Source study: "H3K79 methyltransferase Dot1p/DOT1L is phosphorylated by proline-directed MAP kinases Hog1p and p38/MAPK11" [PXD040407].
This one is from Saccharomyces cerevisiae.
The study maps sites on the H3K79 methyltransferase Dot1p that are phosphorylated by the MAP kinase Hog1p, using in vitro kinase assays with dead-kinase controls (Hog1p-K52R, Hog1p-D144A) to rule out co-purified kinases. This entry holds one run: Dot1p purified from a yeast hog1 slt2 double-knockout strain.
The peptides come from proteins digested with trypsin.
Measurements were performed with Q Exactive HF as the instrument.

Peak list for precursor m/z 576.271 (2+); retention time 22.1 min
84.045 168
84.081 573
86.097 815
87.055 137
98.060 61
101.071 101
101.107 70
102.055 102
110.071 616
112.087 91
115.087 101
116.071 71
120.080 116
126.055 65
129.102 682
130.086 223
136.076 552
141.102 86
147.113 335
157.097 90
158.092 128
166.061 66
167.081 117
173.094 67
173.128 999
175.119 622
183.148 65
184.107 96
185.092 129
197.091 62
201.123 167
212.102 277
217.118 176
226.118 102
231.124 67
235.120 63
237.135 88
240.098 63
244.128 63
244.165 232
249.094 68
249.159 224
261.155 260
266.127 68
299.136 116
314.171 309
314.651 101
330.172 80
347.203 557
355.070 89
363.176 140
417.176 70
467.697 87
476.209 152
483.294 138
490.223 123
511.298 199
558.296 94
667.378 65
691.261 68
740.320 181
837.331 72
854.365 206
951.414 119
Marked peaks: {"147.113": "y1 +K", "261.155": "y2 +N", "490.223": "y4 +ND", "740.320": "y6 +SY", "854.365": "y7 +N", "951.414": "y8 +P", "476.209": "y8 2+", "201.123": "b2 +SL", "129.102": "y1-H2O", "130.086": "y1-NH3", "244.128": "y2-NH3", "837.331": "y7-NH3", "467.697": "y8-NH3 2+", "173.128": "a2", "299.136": "int. PNS", "84.081": "immonium K-NH3", "86.097": "immonium L/I", "87.055": "immonium N", "101.107": "immonium K", "136.076": "immonium Y"}
Candidate: SLPNSYNDNK
Reliability: 99%
Close rivals: none in contention
Mods: none
Theoretical neutral mass: 1150.5255 Da
Protein: Serine/threonine-protein kinase CLA4 (CLA4, P48562)
Protein positions: 267-276
Species: Saccharomyces cerevisiae
Neutral mass: 1150.527 Da
Residues the ladder does not order: S1-L2, S5-Y6, N7-D8